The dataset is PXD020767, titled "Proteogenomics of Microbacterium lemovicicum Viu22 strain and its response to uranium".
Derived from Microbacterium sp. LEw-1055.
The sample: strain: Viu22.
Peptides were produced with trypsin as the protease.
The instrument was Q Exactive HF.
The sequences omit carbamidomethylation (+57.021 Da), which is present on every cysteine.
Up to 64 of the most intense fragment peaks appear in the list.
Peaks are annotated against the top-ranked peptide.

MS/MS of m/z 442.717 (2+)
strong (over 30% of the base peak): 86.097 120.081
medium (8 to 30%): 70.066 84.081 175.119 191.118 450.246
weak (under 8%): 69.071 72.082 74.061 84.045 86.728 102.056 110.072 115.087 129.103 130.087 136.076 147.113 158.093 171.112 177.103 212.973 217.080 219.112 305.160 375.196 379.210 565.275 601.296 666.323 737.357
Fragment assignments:
  175.12 y1 +R
  379.21 y3 +GF
  450.25 y4 +A
  565.28 y5 +D
  666.32 y6 +T
  737.36 y7 +A
  219.11 b2 +FA
  158.09 y1-17
  305.16 y2-17
  191.12 a2
  217.08 internal TD
  74.06 immonium T
  120.08 immonium F
Proposed sequence: FATDAGFR [near certain]
Modifications: none | Theoretical neutral mass: 883.4188 Da | Backbone bonds with an ion: 6 of 7 | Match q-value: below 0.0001 | Neutral mass: 883.419 Da | Order not fixed by the main ion series: G6-F7